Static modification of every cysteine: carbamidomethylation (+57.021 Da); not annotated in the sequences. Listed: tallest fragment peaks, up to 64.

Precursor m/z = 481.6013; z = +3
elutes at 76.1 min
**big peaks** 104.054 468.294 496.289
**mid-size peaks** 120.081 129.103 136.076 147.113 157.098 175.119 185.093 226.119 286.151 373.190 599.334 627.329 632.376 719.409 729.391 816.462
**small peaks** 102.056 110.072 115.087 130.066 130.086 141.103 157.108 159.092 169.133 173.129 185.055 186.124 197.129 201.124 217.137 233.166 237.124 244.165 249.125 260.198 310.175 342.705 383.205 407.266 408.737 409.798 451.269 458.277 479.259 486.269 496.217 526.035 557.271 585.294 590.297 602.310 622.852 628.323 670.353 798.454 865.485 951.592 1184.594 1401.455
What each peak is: 102.056 -> immonium E, 104.054 -> immonium M, 120.081 -> immonium F, 129.103 -> y1-H2O, 130.086 -> y1-NH3, 147.113 -> y1, 157.098 -> int PS-CO, 185.093 -> int PS, 226.119 -> int PQ, 260.198 -> y2, 286.151 -> b2, 373.190 -> int PQF, 383.205 -> b3, 407.266 -> y3, 408.737 -> y7++, 468.294 -> a4, 479.259 -> b4-NH3, 486.269 -> int PQFI, 496.289 -> b4, 557.271 -> int PSPQF, 599.334 -> a5, 627.329 -> b5, 632.376 -> y5, 670.353 -> int PSPQFI, 719.409 -> y6, 798.454 -> y7-H2O, 816.462 -> y7
Call: REPLMPSPQFIK (confident, 99%)
Modifications: none
Precursor neutral mass: 1441.782 Da
Stretches of unproven order: R1-E2, P8-Q9

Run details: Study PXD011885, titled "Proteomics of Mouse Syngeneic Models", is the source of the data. The biological material was derived from Mus musculus. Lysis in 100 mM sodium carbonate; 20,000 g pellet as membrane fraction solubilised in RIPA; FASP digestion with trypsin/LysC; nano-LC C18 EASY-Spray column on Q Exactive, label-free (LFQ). Recorded for this sample: strain: RENCA; tumor type: renal cancer; extract: membrane-enriched fraction. Protease for the digest: trypsin. Instrument: Q Exactive, HCD.